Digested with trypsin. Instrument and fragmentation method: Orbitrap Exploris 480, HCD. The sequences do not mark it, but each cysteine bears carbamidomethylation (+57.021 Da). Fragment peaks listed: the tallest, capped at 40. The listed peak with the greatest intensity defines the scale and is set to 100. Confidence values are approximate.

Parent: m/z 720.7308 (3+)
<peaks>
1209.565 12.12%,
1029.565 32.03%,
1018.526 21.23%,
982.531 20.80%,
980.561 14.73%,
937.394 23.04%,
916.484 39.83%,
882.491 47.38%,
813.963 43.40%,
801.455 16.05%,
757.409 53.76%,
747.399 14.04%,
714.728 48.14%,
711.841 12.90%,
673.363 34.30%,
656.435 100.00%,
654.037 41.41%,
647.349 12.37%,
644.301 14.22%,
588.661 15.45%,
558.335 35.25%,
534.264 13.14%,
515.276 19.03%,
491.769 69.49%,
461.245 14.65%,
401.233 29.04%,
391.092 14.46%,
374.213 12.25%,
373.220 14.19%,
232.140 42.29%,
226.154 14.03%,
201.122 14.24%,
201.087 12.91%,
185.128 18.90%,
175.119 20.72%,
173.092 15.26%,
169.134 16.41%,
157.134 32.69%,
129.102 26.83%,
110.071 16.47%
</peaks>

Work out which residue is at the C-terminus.
R (arginine).

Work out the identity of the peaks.
110.071 (imm(H)) | 157.134 (int(AI-CO)) | 173.092 (a2) | 175.119 (y1) | 185.128 (int(AI)) | 201.087 (b2) | 201.122 (int(LS)) | 226.154 (int(KP)) | 373.220 (y3) | 401.233 (y7 2+) | 534.264 (b5) | 558.335 (y5) | 647.349 (b6) | 654.037 (y18 3+) | 673.363 (y6) | 714.728 (parent-H2O 3+) | 757.409 (y14 2+) | 801.455 (y7) | 813.963 (y15 2+) | 882.491 (y16 2+) | 916.484 (y8) | 980.561 (y18 2+) | 1018.526 (b10) | 1029.565 (y9)

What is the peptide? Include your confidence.
EAPVHLSNVAIIDKDGKPTR, 0.99